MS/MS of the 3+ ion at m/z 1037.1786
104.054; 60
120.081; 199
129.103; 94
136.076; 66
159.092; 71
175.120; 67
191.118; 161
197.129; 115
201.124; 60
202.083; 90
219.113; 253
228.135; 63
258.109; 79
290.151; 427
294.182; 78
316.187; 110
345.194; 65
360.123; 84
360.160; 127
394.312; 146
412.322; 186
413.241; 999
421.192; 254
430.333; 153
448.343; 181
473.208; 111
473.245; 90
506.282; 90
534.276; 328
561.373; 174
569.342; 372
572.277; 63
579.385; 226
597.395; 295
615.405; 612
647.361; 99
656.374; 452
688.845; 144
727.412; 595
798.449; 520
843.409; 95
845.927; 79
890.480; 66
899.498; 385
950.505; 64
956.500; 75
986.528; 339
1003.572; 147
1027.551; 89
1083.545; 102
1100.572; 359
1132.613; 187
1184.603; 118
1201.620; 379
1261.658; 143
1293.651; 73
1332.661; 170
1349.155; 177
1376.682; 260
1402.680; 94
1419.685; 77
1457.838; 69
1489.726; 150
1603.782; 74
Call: AFAMIIDKLEEDINSSMTNSTAASRPPVT (confident, 99%)
Mods: none
Chemical formula: C132H217N35O47S2
Bonds covered: 22 of 28
Protein's organism: Homo sapiens
Residues whose order the peaks leave open: A1-F2, D7-K8, I13-S15, P27-T29
Peak labels: imm(M) at 104.054, imm(F) at 120.081, a2 at 191.118, int. PV at 197.129, y2-H2O at 201.124, int. NS at 202.083, b2 at 219.113, int. IN at 228.135, b3 at 290.151, int. PPV at 294.182, y3 at 316.187, y4 at 413.241, b4 at 421.192, int. MIID at 473.245, a5 at 506.282, b5 at 534.276, y5 at 569.342, b6 at 647.361, y6 at 656.374, b12²⁺ at 688.845, y7 at 727.412, y8 at 798.449, b15²⁺ at 845.927, b8 at 890.480, y9 at 899.498, y10 at 986.528, b9 at 1003.572, y11-NH3 at 1083.545, y11 at 1100.572, b10 at 1132.613, y12-NH3 at 1184.603, y12 at 1201.620, b11 at 1261.658, y13 at 1332.661, b25²⁺ at 1349.155, b12 at 1376.682, y14 at 1419.685

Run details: The biological source of the sample is Homo sapiens. Fragment ions were generated by HCD.